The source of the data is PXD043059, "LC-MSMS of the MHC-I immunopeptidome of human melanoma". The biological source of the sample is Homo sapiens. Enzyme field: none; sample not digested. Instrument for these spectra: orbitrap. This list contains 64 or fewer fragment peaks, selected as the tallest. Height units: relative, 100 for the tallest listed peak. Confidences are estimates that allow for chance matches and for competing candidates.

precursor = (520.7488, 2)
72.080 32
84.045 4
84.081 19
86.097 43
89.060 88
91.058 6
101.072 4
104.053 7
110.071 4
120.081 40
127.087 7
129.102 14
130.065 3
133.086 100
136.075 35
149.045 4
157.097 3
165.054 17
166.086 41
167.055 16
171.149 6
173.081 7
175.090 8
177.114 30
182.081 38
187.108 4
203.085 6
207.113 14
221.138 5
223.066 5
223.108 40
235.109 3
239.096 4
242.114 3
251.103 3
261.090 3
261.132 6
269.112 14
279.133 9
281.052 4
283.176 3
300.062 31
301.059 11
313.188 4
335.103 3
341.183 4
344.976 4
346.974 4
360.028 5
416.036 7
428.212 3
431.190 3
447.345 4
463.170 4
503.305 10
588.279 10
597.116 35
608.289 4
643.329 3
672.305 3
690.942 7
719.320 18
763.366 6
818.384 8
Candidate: KQAMEMVGF (confident)
Calculated monoisotopic mass: 1039.4831 Da
Taxon: Homo sapiens
Order taken from the database: K1-E5
Identified fragments: 72.080 [immonium V]; 84.045 [immonium E-H2O]; 84.081 [immonium K-NH3]; 101.072 [immonium Q]; 104.053 [immonium M]; 120.081 [immonium F]; 166.086 [y1]; 223.108 [y2]; 463.170 [int(AMEM)]; 588.279 [b5]; 719.320 [b6]; 818.384 [b7]